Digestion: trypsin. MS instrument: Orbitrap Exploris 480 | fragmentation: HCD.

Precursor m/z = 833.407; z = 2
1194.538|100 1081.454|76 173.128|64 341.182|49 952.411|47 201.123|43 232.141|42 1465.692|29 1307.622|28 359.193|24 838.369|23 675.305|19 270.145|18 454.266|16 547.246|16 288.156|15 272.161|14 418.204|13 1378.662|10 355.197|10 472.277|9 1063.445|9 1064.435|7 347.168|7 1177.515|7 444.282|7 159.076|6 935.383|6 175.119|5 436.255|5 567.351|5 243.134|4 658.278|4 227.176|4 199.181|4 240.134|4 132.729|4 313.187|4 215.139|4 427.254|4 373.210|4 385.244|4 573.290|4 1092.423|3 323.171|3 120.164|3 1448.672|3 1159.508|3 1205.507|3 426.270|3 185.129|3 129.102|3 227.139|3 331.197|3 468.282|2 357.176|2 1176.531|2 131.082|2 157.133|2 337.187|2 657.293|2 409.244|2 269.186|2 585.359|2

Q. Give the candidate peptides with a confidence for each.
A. TVSAILENYQEADGR
Chance of being right: 99%

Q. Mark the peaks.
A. 1194.54 is y10, 1081.45 is y9, 173.13 is a2, 341.18 is b4-18, 952.41 is y8, 201.12 is b2, 232.14 is y2, 1465.69 is y13, 1307.62 is y11, 359.19 is b4, 838.37 is y7, 675.31 is y6, 270.15 is b3-18, 454.27 is b5-18, 547.25 is y5, 288.16 is b3, 272.16 is internal-SAI, 418.20 is y4, 1378.66 is y12, 472.28 is b5, 1063.45 is y9-18, 1064.44 is y9-17, 347.17 is y3, 1177.52 is y10-17, 444.28 is a5, 159.08 is internal-SA, 935.38 is y8-17, 175.12 is y1, 567.35 is b6-18, 243.13 is internal-LE, 658.28 is y6-17, 227.18 is internal-IL, 199.18 is internal-IL-28, 215.14 is internal-LE-28, 427.25 is internal-AILE, 385.24 is internal-SAIL, 1448.67 is y13-17, 185.13 is internal-AI, 331.20 is a4, 357.18 is internal-LEN, 1176.53 is y10-18, 131.08 is internal-SA-28, 157.13 is internal-AI-28, 657.29 is y6-18, 585.36 is b6

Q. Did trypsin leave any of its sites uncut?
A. It has none.

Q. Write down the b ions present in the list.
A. b2, b3, b4, b5 and b6.

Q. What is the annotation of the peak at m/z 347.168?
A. You are looking at y3 at m/z 347.168, which corresponds to the last 3 residues (DGR), charge 1+.

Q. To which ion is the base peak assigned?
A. m/z 1194.538 is labelled y10, which refers to the last 10 residues (LENYQEADGR), charge 1+.